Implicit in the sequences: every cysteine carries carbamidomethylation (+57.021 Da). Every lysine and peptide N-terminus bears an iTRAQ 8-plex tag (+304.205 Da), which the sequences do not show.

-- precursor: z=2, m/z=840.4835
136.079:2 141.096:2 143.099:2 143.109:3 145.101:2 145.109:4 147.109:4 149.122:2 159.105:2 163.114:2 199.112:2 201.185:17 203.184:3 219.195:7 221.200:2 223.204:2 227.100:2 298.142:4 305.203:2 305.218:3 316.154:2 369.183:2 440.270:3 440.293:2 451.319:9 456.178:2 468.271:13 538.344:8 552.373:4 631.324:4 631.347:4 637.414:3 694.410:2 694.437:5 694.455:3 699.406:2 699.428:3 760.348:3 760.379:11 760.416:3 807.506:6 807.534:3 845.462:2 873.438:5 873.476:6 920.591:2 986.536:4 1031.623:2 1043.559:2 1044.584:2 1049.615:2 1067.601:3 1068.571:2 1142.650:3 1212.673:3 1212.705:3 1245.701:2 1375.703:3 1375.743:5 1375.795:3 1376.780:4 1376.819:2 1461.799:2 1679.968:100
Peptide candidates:
#1 YYEILGVSK 99%
PTMs: only the fixed ones
Chemical formula: C65[13C]14H126N16[15N]2O21
Mass error: -13.7 ppm
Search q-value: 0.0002
Ion assignments:
  1679.968 parent
  468.271 b1
  760.379 b3
  451.319 y1
  538.344 y2
  873.476 b4
  694.437 y4
  986.536 b5
  631.347 b2
  1142.650 b7
  440.270 a1
  637.414 y3
  807.534 y5
  1212.705 y8
  1043.559 b6
  845.462 a4
  920.591 y6
  1031.623 y7-H2O

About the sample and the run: The sample under study is from Arachis hypogaea. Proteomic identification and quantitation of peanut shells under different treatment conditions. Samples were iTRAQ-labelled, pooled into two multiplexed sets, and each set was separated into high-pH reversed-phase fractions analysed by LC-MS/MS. Conditions of this sample: run type: fraction series; material: shell; extract: high-pH reversed-phase peptide fraction; itraq channels: mixed treatment conditions. The protease here was trypsin. The measurements were made on TripleTOF 5600.